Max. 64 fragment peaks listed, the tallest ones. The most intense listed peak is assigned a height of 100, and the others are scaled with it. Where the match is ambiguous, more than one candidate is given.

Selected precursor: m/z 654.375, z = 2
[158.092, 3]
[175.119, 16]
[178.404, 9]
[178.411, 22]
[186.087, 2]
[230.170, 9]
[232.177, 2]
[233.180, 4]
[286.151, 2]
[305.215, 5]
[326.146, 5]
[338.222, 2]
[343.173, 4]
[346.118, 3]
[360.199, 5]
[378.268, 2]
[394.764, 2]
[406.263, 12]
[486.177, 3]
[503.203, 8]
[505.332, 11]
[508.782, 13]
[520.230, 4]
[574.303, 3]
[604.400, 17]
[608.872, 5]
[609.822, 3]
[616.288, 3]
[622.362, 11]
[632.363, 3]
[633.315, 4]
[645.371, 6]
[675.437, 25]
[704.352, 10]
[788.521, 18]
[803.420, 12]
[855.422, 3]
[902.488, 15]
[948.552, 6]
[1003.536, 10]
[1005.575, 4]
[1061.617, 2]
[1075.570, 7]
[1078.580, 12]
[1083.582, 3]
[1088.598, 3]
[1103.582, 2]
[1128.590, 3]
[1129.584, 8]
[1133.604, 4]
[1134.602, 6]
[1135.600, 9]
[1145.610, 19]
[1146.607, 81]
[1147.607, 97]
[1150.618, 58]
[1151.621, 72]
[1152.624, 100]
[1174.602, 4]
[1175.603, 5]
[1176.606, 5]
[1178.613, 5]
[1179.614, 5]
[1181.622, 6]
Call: (+304.21)-TVVALC(+57.02)GQR
Match confidence: 99%
Modified residues: a TMTpro tag on the N-terminus and carbamidomethylation on C6 | Elemental formula: C49[13C]7H99N15[15N]2O16S | Intensity explained: 24% | Backbone bonds with an ion: 8 of 8 | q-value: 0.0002 | Protein match: CD151 antigen (CD151, P48509) | Protein positions: 187-195 | Species: Homo sapiens | Observed mass: 1306.735 Da
Peak assignments: 158.092 is y1-NH3, 175.119 is y1, 286.151 is y2-NH3, 305.215 is whole tag, 343.173 is y3-NH3, 346.118 is internal C(+57.02)GQ, 360.199 is y3, 378.268 is a1, 406.263 is b1, 503.203 is y4-NH3, 505.332 is b2, 520.230 is y4, 604.400 is b3, 616.288 is y5-NH3, 633.315 is y5, 645.371 is precursor-H2O^2, 675.437 is b4, 704.352 is y6, 788.521 is b5, 803.420 is y7, 902.488 is y8, 948.552 is b6, 1005.575 is b7

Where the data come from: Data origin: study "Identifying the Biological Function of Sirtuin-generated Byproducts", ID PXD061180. Sampled organism(s): Homo sapiens. HCT116 NP-40 lysates treated 30 min with 1 mM metabolite or water, heated 48-58 °C, soluble fraction pooled, SP3 trypsin/LysC digestion, TMTpro labelling, basic RP fractionation (12 fractions), nanoLC-MS/MS on Orbitrap Fusion Lumos, HCD MS2. Sample conditions: strain: HCT116; material: cell lysate; extract: soluble fraction after 48-58 °C heat gradient; multiplexed treatments: water control, O-acetyl-ADP-ribose, ADP-ribose, nicotinamide, NAD, AMP (1 mM each). Enzyme used for proteolysis: trypsin. These are HCD spectra acquired on Orbitrap Fusion Lumos.